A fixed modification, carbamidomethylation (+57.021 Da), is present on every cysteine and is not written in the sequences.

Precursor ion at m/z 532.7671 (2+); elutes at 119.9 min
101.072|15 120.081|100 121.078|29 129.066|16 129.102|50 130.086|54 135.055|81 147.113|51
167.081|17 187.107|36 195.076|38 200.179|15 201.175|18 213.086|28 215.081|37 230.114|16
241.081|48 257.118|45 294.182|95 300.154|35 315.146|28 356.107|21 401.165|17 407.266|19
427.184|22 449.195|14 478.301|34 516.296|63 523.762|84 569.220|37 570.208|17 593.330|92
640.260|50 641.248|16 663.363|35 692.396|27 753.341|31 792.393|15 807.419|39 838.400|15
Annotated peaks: y1 (147.113), y2 (294.182), y3 (407.266), y4 (478.301), y5 (593.330), y6 (692.396), y7 (807.419), y1-H2O (129.102), y1-NH3 (130.086), b2-NH3 (241.081), b3-NH3 (356.107), b5-H2O (569.220), b5-NH3 (570.208), b6-H2O (640.260), b6-NH3 (641.248), b7-H2O (753.341), a1 (101.072), a2 (230.114), prec-H2O^2 (523.762), DAL internal (300.154), DVDA internal (401.165), immonium F (120.081)
Leading candidate: QEDVDALFK (prob. 0.99)
Modified residues: none
Elemental formula: C47H73N11O17
Monoisotopic mass: 1063.5186 Da
Share of listed intensity explained: 63%
Bonds covered: 7 of 8
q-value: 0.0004
Organism: Physcomitrium patens
Neutral mass: 1063.520 Da
Order not shown by the fragments: Q1-E2

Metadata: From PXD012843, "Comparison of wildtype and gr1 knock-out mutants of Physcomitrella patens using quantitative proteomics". The biological material was derived from Physcomitrium patens. Recorded for this sample: material: protonema; treatment: low light; mixed genotypes: wild type background (plastid roGFP2 sensor line) and gr1 knockout. Digestion of the proteins employed trypsin. Measured on Q Exactive (HCD).